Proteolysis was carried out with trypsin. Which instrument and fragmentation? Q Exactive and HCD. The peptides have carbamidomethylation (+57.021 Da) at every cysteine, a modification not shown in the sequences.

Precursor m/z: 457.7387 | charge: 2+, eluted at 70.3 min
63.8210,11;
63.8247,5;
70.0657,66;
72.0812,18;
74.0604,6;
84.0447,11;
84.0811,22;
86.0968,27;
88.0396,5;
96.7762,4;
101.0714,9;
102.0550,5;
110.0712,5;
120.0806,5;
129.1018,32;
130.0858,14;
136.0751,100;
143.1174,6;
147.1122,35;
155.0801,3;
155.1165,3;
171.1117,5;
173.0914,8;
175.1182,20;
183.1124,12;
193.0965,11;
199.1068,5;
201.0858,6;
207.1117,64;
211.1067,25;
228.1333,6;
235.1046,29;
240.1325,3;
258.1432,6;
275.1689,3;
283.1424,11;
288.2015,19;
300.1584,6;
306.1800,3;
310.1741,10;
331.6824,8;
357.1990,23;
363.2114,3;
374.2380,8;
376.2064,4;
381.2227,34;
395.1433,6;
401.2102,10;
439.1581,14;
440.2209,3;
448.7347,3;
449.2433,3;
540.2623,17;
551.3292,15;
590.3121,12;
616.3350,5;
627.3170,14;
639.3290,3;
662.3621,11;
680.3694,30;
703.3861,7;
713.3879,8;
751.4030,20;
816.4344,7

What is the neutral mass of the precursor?
Evaluating 2 × (m/z − 1.00728) gives 913.463 Da.

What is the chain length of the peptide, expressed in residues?
Peptide length = 8 residues.

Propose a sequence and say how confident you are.
YAEGLPHK
How sure: 98%

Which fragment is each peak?
136.0751 (immonium Y); 70.0657 (immonium P); 207.1117 (a(2)); 147.1122 (y(1)); 381.2227 (y(3)); 129.1018 (y(1)-18); 680.3694 (y(6)); 235.1046 (b(2)); 86.0968 (immonium L/I); 84.0811 (immonium K-17); 751.4030 (y(7)); 551.3292 (y(5)); 130.0858 (y(1)-17); 84.0447 (immonium E-18); 662.3621 (y(6)-18); 173.0914 (internal AE-28); 331.6824 (y(6)-18^2+); 143.1174 (internal GL-28); 201.0858 (internal AE); 171.1117 (internal GL); 110.0712 (immonium H); 102.0550 (immonium E); 376.2064 (y(7)^2+); 363.2114 (y(3)-18); 448.7347 (p-18^2+)